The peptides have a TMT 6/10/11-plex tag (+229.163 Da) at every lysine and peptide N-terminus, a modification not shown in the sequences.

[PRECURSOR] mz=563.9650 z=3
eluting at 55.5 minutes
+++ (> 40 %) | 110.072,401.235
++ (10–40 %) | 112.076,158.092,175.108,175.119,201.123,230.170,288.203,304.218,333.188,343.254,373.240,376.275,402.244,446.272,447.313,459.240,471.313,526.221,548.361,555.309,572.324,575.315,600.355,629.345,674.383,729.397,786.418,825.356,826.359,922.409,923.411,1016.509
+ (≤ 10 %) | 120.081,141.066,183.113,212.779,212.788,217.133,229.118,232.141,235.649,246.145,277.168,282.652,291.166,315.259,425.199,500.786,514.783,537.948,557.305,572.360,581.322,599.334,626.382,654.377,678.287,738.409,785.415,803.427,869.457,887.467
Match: IQEEGTEVELTGR
Probability correct: 99%
Formula: C68[13C]4H121N18[15N]O27
Precursor mass error: -3.1 ppm
Bond coverage: 12 of 12
Organism: Equus caballus
Observed mass: 1688.873 Da
Order taken from the database: none
Fragment assignments: 175.119 -> y1+, 232.141 -> y2+, 333.188 -> y3+, 446.272 -> y4+, 575.315 -> y5+, 674.383 -> y6+, 803.427 -> y7+, 343.254 -> b1+, 471.313 -> b2+, 600.355 -> b3+, 729.397 -> b4+, 786.418 -> b5+, 887.467 -> b6+, 1016.509 -> b7+, 158.092 -> y1-NH3+, 557.305 -> y5-H2O+, 785.415 -> y7-H2O+, 869.457 -> b6-H2O+, 315.259 -> a1+, 572.360 -> a3+, 230.170 -> cleaved tag

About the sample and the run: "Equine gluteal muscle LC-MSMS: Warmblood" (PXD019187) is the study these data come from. The biological material was derived from Equus caballus. Snap-frozen gluteal muscle in RIPA buffer; FASP trypsin digest; C18 desalting; TMT10 labelling, pooled; OFFGEL fractionation into 12 fractions; EASY-nLC 1200 C18 nano-LC; Q Exactive HF-X, top 20 HCD. The protease here was trypsin.